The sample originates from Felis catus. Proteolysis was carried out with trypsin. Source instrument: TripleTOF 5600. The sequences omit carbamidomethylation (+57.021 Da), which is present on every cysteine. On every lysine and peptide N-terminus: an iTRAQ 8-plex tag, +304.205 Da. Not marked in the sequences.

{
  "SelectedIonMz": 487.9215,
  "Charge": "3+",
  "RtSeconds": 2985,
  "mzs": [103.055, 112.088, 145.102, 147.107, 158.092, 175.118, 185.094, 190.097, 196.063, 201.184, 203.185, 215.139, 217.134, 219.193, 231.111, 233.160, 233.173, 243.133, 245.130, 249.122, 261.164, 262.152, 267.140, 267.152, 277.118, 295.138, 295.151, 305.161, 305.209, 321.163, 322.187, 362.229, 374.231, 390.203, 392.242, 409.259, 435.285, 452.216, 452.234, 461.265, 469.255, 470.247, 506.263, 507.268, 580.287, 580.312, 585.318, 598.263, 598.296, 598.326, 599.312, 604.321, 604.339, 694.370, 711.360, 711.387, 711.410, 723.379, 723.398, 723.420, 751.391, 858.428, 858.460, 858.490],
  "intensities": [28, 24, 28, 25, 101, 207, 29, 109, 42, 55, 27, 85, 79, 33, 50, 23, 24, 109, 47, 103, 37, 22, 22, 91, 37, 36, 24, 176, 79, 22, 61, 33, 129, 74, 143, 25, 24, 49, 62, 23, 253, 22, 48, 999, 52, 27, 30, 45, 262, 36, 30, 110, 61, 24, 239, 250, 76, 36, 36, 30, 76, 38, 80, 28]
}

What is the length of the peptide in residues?
The peptide has 9 residues.

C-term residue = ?
It is arginine (R).

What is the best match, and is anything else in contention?
SDPFLEFFR
Confidence in the match: almost certain, 99%

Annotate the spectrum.
112.088 = imm R-NH3, 158.092 = y1-NH3+, 175.118 = y1+, 215.139 = LE-CO internal, 217.134 = PF-CO internal, 243.133 = LE internal, 245.130 = PF internal, 249.122 = EF-CO internal, 277.118 = EF internal, 305.161 = y2-NH3+, 305.209 = intact tag, 322.187 = y2+, 390.203 = FLE internal, 392.242 = b1+, 452.234 = y3-NH3+, 469.255 = y3+, 507.268 = b2+, 580.287 = y4-H2O+, 598.296 = y4+, 604.321 = b3+, 711.387 = y5+, 723.398 = a4+, 751.391 = b4+, 858.460 = y6+

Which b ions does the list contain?
b1, b2, b3 and b4.

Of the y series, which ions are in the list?
y1, y2, y3, y4, y5 and y6.